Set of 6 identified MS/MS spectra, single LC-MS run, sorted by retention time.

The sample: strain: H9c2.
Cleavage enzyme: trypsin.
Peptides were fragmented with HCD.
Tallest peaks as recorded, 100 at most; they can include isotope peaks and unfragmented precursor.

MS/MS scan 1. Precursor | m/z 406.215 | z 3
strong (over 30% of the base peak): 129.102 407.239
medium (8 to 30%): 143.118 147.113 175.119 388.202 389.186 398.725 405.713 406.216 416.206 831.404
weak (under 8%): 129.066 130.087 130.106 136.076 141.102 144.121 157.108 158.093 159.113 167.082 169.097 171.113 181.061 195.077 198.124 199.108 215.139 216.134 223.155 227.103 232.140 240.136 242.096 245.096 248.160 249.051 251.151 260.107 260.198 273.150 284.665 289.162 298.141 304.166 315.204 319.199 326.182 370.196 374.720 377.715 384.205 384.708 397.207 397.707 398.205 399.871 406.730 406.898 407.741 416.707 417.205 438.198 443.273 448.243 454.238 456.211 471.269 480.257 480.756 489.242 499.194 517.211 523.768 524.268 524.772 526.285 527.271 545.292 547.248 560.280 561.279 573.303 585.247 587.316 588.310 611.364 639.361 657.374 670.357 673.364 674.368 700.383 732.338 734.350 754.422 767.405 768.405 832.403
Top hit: AVSKPM[Oxidation]GGSAPAK
Match probability: 99%
Theoretical neutral mass: 1215.6282 Da | Matched intensity: 37% | Backbone bonds with an ion: 8 of 12 | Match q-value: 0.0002
Assigned peaks: y1-18 129.102, a2 143.118, b9^2+ 416.206, prec^3+ 406.216, y1 147.113, b9 831.404, y11^2+ 523.768, b9^2+ isotope 416.707, y1-17 130.087, y9-64 767.405, b2 171.113, y11^2+ isotope 524.268, b9 isotope 832.403, y7 587.316, y3 315.204, y9-64 isotope 768.405, b9^2+ 2nd isotope 417.205, y10^2+ 480.257, y1-18 isotope 130.106, y10^2+ isotope 480.756, a2 isotope 144.121, y8 734.350, y11^2+ 2nd isotope 524.772, PM[Oxidation]GGSA internal 517.211, y12^2+ 573.303, y8-64 670.357, b3-18 240.136

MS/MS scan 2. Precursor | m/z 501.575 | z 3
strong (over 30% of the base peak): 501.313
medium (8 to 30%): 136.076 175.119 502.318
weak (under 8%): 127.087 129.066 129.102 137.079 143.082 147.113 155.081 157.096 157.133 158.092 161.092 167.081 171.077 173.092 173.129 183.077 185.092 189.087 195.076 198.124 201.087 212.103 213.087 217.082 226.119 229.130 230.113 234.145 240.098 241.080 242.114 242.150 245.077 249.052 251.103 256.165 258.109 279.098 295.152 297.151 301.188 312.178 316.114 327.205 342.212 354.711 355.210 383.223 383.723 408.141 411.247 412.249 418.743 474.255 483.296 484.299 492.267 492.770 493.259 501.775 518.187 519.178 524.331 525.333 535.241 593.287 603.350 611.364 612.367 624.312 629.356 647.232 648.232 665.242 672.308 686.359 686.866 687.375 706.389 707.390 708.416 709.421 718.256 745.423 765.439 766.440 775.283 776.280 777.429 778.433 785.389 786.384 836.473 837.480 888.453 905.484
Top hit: STEAESILHSEGSR
Match probability: 90%
Theoretical neutral mass: 1501.7009 Da | Matched intensity: 7% | Backbone bonds with an ion: 7 of 13 | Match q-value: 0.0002
Assigned peaks: y1 175.119, y6 672.308, a2 161.092, y9^2+ 493.259, y7 785.389, y5 535.241, b2-18 171.077, b2 189.087, y1-17 158.092, y11^2+ 593.287

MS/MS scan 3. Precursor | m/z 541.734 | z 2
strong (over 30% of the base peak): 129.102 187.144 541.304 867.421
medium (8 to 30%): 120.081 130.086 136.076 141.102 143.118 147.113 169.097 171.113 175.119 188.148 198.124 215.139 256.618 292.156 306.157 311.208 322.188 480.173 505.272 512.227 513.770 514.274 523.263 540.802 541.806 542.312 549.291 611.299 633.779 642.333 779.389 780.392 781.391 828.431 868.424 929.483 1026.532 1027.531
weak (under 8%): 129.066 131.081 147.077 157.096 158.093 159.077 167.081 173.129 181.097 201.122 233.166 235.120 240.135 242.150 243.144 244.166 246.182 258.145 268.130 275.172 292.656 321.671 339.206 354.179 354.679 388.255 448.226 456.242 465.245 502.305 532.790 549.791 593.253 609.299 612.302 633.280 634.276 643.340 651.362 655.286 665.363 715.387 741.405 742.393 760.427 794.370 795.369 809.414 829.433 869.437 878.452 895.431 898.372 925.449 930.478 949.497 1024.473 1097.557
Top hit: SPDQFSDMR
Match probability: 90%
Theoretical neutral mass: 1081.4499 Da | Matched intensity: 7% | Backbone bonds with an ion: 4 of 8 | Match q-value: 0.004
Assigned peaks: imm. F 120.081, y1 175.119, y2 306.157, y7 898.372, b2-18 167.081, y1-17 158.093, a2 157.096, y5 655.286
Probably co-isolated: EPM[Oxidation]RVPAVAVAPTSVHSSVGR (4+), giving y5 505.272, y6 642.333, y7 741.405, y8 828.431, y9 929.483, y10 1026.532

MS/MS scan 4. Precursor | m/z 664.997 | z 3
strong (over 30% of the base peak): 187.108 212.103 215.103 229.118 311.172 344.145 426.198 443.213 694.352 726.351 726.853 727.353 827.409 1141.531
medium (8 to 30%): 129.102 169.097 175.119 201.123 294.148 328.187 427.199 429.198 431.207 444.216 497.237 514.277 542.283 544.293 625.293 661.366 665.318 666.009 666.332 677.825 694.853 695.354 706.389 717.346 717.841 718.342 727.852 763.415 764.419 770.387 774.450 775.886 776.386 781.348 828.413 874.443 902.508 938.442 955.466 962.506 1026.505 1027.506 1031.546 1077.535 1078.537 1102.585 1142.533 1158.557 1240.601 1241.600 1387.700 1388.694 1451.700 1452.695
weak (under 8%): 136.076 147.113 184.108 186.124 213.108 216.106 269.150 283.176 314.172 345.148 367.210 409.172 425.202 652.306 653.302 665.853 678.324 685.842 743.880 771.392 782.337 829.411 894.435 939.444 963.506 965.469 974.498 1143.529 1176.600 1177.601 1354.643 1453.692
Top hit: VDIDVPNVDAQGPELHM[Oxidation]K
Match probability: 99%
Theoretical neutral mass: 1991.9622 Da | Matched intensity: 85% | Backbone bonds with an ion: 15 of 17 | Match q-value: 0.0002
Assigned peaks: y13^2+ 726.351, y13^2+ isotope 726.853, b2 215.103, PN internal 212.103, a2 187.108, b4 443.213, y7 827.409, DID internal 344.145, y13-64^2+ 694.352, y13^2+ 2nd isotope 727.353, DVPN internal 426.198, DI internal 229.118, y10 1141.531, VPN internal 311.172, y13-64^2+ isotope 694.853, y9 1026.505, y7-64 763.415, DI-28 internal 201.123, y2 294.148, y3 431.207, y10-64 1077.535, y10 isotope 1142.533, y6 770.387, y13-17^2+ 717.841, y7 isotope 828.413, y13 1451.700, y13 isotope 1452.695, b3 328.187, PNVDA internal 497.237, PNVDAQ internal 625.293, y11 1240.601, y8-17 938.442, y9-64 962.506, y9 isotope 1027.506, y13-17^2+ isotope 718.342, y14^2+ 775.886, y13-64 1387.700, y4 544.293, y13-64^2+ 2nd isotope 695.354, y10-64 isotope 1078.537, y1-18 129.102, y13-18^2+ 717.346, b4 isotope 444.216, y7-64 isotope 764.419, y14^2+ isotope 776.386, b5 542.283, y8 955.466, y13^2+ 3rd isotope 727.852, DVPN internal isotope 427.199, y11 isotope 1241.600, y6-64 706.389, y13-64 isotope 1388.694, y12^2+ 677.825, y10 2nd isotope 1143.529, PN-28 internal 184.108, y8-17 isotope 939.444, y1 147.113, y6 isotope 771.392, y12 1354.643, b2 isotope 216.106, y11-64 1176.600, DID internal isotope 345.148, y13 2nd isotope 1453.692, y9-64 isotope 963.506, y7 2nd isotope 829.411, PN internal isotope 213.108, y3-64 367.210, y12^2+ isotope 678.324, b4-18 425.202, y11-64 isotope 1177.601

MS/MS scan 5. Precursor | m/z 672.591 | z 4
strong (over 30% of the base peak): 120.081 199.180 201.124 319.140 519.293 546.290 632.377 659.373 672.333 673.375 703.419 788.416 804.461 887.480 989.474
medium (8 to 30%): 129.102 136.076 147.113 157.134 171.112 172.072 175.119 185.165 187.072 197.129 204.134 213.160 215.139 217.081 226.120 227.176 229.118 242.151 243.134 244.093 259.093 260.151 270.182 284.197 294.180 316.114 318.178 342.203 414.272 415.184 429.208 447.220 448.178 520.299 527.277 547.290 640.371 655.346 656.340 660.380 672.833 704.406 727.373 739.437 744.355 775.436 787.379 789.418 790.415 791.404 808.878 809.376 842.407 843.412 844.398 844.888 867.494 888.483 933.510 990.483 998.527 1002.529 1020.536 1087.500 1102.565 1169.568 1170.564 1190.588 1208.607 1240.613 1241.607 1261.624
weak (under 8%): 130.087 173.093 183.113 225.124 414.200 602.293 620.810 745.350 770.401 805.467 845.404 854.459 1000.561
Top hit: NGFEPASLKEEVGEEAIVELVENGK
Match probability: 99%
Theoretical neutral mass: 2686.3338 Da | Matched intensity: 33% | Backbone bonds with an ion: 13 of 24 | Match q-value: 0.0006
Assigned peaks: imm. F 120.081, y7 788.416, y8 887.480, y6 659.373, b3 319.140, y5 546.290, y1-18 129.102, y7 isotope 789.418, y8 isotope 888.483, y4 447.220, y1 147.113, y3 318.178, b2 172.072, b15^2+ 808.878, y12-18^2+ 656.340, IVE internal 342.203, b16^2+ 844.398, b14^2+ 744.355, y2 204.134, GEE internal 316.114, y7 2nd isotope 790.415, y4-18 429.208, b15^2+ isotope 809.376, y6 isotope 660.380, y5 isotope 547.290, EEVG internal 415.184, y9 1000.561, y1-17 130.087, y7-18 770.401
Probably co-isolated: IIGLDQVAGMSETALPGAFK (3+), giving b2 227.176, b3 284.197, y2 294.180, y5 519.293, y6 632.377, b6 640.371, y7 703.419, b7 739.437, y8 804.461, b9 867.494, y9 933.510, y10 1020.536, y12 1208.607

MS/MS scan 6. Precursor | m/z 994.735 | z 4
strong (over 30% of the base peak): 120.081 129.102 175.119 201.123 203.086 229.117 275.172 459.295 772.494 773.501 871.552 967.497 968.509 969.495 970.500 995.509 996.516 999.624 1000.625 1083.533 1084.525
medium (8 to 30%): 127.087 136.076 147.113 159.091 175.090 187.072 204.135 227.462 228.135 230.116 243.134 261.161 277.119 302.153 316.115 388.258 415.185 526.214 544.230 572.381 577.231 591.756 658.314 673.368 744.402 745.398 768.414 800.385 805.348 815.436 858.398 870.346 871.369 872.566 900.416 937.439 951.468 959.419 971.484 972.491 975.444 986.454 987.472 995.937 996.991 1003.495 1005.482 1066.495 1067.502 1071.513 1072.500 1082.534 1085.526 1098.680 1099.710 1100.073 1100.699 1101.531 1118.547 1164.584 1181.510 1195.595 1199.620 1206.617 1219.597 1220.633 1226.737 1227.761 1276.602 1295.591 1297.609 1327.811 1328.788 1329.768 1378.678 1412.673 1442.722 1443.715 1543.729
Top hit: AMVSYGM[Oxidation]NPVDLFEANDLFESGNMTQVQVSLLALAGK
Match probability: 90%
Theoretical neutral mass: 3974.9104 Da | Matched intensity: 27% | Backbone bonds with an ion: 16 of 36 | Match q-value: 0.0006
Assigned peaks: imm. F 120.081, y3 275.172, y1-18 129.102, y8 772.494, y9 871.552, b2 203.086, y10 999.624, y5 459.295, y8 isotope 773.501, y11 1098.680, y4 388.258, b11 1181.510, y2 204.135, imm. Y 136.076, y6 572.381, b3 302.153, a2 175.090, y1 147.113, b8 870.346, y12 1226.737, y13 1327.811